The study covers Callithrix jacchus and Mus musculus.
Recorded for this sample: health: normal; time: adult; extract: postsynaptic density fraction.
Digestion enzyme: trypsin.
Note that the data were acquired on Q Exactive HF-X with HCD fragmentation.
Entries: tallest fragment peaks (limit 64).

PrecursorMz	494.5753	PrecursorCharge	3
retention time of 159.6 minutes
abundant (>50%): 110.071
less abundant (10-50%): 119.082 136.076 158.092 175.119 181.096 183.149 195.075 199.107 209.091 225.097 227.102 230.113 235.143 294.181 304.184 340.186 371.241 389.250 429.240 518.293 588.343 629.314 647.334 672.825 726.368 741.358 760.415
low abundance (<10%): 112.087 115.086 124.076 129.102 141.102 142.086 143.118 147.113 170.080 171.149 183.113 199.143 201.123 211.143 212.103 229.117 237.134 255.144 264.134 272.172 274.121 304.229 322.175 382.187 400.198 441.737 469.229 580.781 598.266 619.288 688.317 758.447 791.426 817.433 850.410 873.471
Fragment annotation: 175.12: y1 +R | 272.17: y2 +P | 629.31: y5 +GWN | 726.37: y6 +P | 441.74: y7^2+ +R | 580.78: y9^2+ +YD | 672.83: y11^2+ +SP | 225.10: b2 +HS | 158.09: y1-NH3 | 255.14: y2-NH3 | 741.36: prec^2+ | 110.07: immonium H | 112.09: immonium R-NH3 | 136.08: immonium Y
Possible sequences: {"HSPYDRPGWNPR": "very strong, 99%"}
Calculated mass: 1480.6960 Da
Intensity explained: 36%
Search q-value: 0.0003
Termini: one end was not made by the enzyme
Stretches of unproven order: Y4-D5, G8-N10